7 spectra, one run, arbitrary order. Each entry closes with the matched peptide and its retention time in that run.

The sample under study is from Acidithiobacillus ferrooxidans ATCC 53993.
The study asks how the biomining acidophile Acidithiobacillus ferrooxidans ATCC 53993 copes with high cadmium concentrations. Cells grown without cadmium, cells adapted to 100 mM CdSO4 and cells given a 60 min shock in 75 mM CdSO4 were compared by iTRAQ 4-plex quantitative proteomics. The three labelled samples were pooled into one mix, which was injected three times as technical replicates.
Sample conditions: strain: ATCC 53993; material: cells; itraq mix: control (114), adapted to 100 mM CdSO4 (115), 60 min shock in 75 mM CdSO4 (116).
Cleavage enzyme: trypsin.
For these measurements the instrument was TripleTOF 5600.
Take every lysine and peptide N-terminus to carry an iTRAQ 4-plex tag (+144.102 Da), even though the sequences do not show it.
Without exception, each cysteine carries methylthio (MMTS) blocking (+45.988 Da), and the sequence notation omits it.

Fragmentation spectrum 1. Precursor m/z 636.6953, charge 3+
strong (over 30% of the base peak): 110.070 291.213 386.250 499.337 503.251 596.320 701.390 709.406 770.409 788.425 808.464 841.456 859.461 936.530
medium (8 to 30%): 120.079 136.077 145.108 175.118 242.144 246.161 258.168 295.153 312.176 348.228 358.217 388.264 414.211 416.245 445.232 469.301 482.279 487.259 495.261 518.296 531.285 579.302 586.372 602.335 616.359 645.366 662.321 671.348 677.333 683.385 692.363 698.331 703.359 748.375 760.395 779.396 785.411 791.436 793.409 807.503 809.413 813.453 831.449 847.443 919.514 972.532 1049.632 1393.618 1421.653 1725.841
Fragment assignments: {"y1 +R": 175.118, "y2 +H": 312.176, "y4 +GL": 482.279, "y5 +N": 596.320, "y6 +L": 709.406, "y7 +V": 808.464, "y8 +Q": 936.530, "y9 +L": 1049.632, "b2 +LQ": 386.250, "b3 +I": 499.337, "b4 +S": 586.372, "b5 +D": 701.390, "b6 +S": 788.425, "b7 +A": 859.461, "b8 +L": 972.532, "y2-NH3": 295.153, "y5-NH3": 579.302, "y7-NH3": 791.436, "y8-NH3": 919.514, "b5-H2O": 683.385, "b6-H2O": 770.409, "b7-H2O": 841.456, "imm H": 110.070, "cleaved tag": 145.108}
ID: LQISDSALQVLNGLHR (99%)
Elution time: 132.4 minutes

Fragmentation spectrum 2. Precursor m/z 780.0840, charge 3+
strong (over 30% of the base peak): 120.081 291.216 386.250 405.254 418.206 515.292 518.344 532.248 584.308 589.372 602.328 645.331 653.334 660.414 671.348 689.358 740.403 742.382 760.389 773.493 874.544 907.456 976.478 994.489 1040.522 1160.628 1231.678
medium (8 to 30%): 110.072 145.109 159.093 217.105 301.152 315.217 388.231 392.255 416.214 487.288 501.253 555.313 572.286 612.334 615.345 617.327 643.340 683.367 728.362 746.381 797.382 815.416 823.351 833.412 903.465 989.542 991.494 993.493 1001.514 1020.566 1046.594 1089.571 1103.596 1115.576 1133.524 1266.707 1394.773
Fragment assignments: {"y1 +K": 291.216, "y2 +N": 405.254, "y3 +I": 518.344, "y4 +A": 589.372, "y5 +A": 660.414, "y6 +I": 773.493, "y7 +T": 874.544, "y9 +GD": 1046.594, "y10 +G": 1103.596, "y11 +G": 1160.628, "y12 +A": 1231.678, "b2 +AV": 315.217, "b3 +A": 386.250, "b4 +E": 515.292, "b5 +S": 602.328, "b6 +S": 689.358, "b7 +A": 760.389, "b8 +F": 907.456, "b9 +S": 994.489, "y2-NH3": 388.231, "y18-H2O(2+)": 903.465, "b5-H2O": 584.308, "b6-H2O": 671.348, "b7-H2O": 742.382, "b9-H2O": 976.478, "b10-H2O": 1089.571, "imm F": 120.081, "cleaved tag": 145.109}
ID: AVAESSAFSIAGGGDTIAAINK (99%)
Elution time: 111.7 minutes

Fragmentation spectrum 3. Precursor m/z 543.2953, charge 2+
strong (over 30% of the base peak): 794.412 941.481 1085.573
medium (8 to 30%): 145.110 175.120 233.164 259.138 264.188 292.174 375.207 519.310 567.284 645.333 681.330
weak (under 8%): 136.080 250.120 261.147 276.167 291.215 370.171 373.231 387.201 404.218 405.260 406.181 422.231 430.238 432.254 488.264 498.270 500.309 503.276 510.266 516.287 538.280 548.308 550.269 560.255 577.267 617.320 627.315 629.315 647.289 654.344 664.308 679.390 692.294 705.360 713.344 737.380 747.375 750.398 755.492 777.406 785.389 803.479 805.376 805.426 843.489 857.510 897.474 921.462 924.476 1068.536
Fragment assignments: {"y1 +R": 175.120, "y2 +T": 276.167, "y3 +Q": 404.218, "y4 +Y": 567.284, "y5 +N": 681.330, "y6 +I": 794.412, "b1 +F": 292.174, "b2 +I": 405.260, "b3 +N": 519.310, "y2-NH3": 259.138, "y3-NH3": 387.201, "y4-NH3": 550.269, "y5-NH3": 664.308, "a1": 264.188, "cleaved tag": 145.110}
ID: FINYQTR (99%)
Elution time: 52.1 minutes

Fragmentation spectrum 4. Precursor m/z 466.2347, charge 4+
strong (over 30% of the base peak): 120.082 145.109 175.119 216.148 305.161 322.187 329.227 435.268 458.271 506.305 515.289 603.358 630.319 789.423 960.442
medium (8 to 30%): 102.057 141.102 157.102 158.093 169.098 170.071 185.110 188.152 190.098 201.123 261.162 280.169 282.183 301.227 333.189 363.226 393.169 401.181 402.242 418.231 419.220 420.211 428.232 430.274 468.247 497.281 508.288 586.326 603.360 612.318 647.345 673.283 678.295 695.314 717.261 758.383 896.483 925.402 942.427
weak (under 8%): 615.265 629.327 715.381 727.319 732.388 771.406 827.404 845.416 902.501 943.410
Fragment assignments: {"y1 +R": 175.119, "y2 +F": 322.187, "y3 +I": 435.268, "y4 +A": 506.305, "y5 +P": 603.360, "y7 +GE": 789.423, "y8 +I": 902.501, "b1 +A": 216.148, "b2 +L": 329.227, "b3 +E": 458.271, "b4 +G": 515.289, "b5 +D": 630.319, "b6 +Q": 758.383, "b7 +S": 845.416, "b8 +D": 960.442, "y1-NH3": 158.093, "y2-NH3": 305.161, "y5-NH3": 586.326, "y6-NH3": 715.381, "y7-H2O": 771.406, "b4-H2O": 497.281, "b5-H2O": 612.318, "b7-H2O": 827.404, "b8-H2O": 942.427, "b8-NH3": 943.410, "a1": 188.152, "a3": 430.274, "int. PA-CO": 141.102, "int. PA": 169.098, "int. PAI": 282.183, "imm F": 120.082, "cleaved tag": 145.109}
ID: ALEGDQSDIGEPAIFR (99%)
Elution time: 98.8 minutes

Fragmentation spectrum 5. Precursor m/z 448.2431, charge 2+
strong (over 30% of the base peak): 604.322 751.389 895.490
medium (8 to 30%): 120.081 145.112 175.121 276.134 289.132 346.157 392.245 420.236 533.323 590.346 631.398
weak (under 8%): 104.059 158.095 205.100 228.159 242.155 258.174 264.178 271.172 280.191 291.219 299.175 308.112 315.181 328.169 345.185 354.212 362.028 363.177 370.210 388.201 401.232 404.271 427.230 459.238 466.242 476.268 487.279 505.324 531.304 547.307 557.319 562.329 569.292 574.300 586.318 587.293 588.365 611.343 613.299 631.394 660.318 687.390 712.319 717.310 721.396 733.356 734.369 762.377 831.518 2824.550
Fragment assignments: {"y1 +R": 175.121, "y3 +GM": 363.177, "y4 +L": 476.268, "y5 +A": 547.307, "y6 +G": 604.322, "b3 +FGA": 420.236, "b4 +L": 533.323, "b5 +G": 590.346, "b6 +M": 721.396, "y1-NH3": 158.095, "y2-NH3": 289.132, "y3-NH3": 346.157, "y4-NH3": 459.238, "y6-NH3": 587.293, "a1": 264.178, "a3": 392.245, "int. GALG": 299.175, "imm F": 120.081, "cleaved tag": 145.112}
ID: FGALGMR (99%)
Elution time: 63.6 minutes

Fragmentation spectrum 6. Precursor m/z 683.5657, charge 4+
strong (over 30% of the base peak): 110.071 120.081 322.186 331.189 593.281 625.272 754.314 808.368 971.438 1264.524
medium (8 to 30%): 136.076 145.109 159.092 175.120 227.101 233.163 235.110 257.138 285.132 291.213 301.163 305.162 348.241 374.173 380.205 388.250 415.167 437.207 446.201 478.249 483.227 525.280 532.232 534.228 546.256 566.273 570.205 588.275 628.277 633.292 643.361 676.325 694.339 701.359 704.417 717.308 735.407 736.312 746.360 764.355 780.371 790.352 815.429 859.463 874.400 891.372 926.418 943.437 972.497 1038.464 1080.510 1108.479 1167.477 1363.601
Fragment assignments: {"y1 +R": 175.120, "y2 +F": 322.186, "y3 +D": 437.207, "y5 +GM": 625.272, "y6 +E": 754.314, "y7 +H": 891.372, "y7(2+)": 446.201, "y8 +F": 1038.464, "y9 +E": 1167.477, "y10 +P": 1264.524, "y11 +V": 1363.601, "b1 +W": 331.189, "b2 +F": 478.249, "b3 +D": 593.281, "b4 +T": 694.339, "b5 +N": 808.368, "b6 +Y": 971.438, "b7 +H": 1108.479, "b8(2+) +F": 628.277, "y2-NH3": 305.162, "y6-H2O": 736.312, "b4-H2O": 676.325, "b5-H2O": 790.352, "a5": 780.371, "a6": 943.437, "int. PE": 227.101, "int. HF-CO": 257.138, "int. HF": 285.132, "int. NYH": 415.167, "imm H": 110.071, "imm F": 120.081, "imm Y": 136.076, "imm W": 159.092, "cleaved tag": 145.109}
ID: WFDTNYHFIVPEFHEGMDFR (99%)
Elution time: 150.1 minutes

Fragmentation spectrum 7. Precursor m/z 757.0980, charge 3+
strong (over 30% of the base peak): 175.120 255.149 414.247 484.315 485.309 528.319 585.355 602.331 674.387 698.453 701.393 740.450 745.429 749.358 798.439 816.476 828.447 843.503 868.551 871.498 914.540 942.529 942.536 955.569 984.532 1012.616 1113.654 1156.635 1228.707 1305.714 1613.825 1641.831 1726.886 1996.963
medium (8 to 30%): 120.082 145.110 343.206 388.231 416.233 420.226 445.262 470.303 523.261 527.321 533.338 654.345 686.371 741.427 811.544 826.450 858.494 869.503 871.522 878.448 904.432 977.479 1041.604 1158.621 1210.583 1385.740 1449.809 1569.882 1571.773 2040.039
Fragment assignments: {"y1 +R": 175.120, "y4 +PVL": 484.315, "y6 +IT": 698.453, "y7 +L": 811.544, "y8 +G": 868.551, "y9 +S": 955.569, "y10 +G": 1012.616, "y11 +T": 1113.654, "y12 +D": 1228.707, "b4": 602.331, "b5 +V": 701.393, "b7 +GI": 871.522, "b8 +A": 942.536, "b9 +V": 1041.604, "b10 +D": 1156.635, "cleaved tag": 145.110}
ID: SRVDVGIAVDTGSGLITPVLR (99%)
Elution time: 127.8 minutes